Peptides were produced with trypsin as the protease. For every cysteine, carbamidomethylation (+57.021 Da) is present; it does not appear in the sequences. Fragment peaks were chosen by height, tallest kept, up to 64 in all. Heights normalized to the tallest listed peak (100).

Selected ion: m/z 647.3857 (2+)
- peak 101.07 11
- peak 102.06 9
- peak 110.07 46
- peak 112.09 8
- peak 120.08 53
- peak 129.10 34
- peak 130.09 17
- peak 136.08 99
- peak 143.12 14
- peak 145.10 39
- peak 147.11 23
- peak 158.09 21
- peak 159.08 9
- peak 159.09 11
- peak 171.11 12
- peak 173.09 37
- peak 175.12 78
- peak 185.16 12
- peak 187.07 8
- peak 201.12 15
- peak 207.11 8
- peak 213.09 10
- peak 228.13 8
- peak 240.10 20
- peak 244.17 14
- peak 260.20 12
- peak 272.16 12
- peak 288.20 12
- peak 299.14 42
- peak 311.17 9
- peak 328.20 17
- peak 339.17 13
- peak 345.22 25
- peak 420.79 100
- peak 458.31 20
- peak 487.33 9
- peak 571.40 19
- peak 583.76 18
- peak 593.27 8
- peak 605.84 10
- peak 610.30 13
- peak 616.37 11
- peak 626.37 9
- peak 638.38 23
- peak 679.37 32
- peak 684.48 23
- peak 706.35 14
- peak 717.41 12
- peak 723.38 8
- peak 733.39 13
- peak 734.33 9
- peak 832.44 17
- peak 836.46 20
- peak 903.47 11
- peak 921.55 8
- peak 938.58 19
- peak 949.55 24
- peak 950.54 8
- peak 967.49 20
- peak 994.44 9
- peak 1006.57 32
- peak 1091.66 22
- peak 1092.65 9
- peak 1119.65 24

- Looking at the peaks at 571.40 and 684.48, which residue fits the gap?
  The gap comes to 113.08. The residue that fits is leucine or isoleucine (L/I), residue mass 113.08.

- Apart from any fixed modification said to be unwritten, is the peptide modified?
  Yes (cyclisation to pyroglutamate on the N-terminus).

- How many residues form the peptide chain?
  Length: 11 residues.

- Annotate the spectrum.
  175.12 [y1] | 288.20 [y2] | 345.22 [y3] | 458.31 [y4] | 571.40 [y5] | 684.48 [y6] | 420.79 [y7^2] | 240.10 [b2] | 339.17 [b3] | 610.30 [b5] | 723.38 [b6] | 836.46 [b7] | 949.55 [b8] | 1006.57 [b9] | 1119.65 [b10] | 158.09 [y1-NH3] | 328.20 [y3-NH3] | 938.58 [y8-NH3] | 593.27 [b5-NH3] | 706.35 [b6-NH3] | 311.17 [a3] | 921.55 [a8] | 1091.66 [a10] | 638.38 [precursor-H2O^2] | 143.12 [internal LG-CO] | 171.11 [internal LG] | 228.13 [internal QV] | 101.07 [Imm-Q] | 112.09 [Imm-R-NH3]

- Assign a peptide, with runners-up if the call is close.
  {"(pyro)-QQVDRLLLGLR": 0.99}
Likely interfering peptide: TAVIDHHNYDVSDLGQHTLIVADTENLLK, charge 5, m/z 647.13; its peaks: 147.11 [y1] | 173.09 [b2] | 260.20 [y2] | 272.16 [b3] | 487.33 [y4] | 616.37 [y5] | 717.41 [y6] | 832.44 [y7]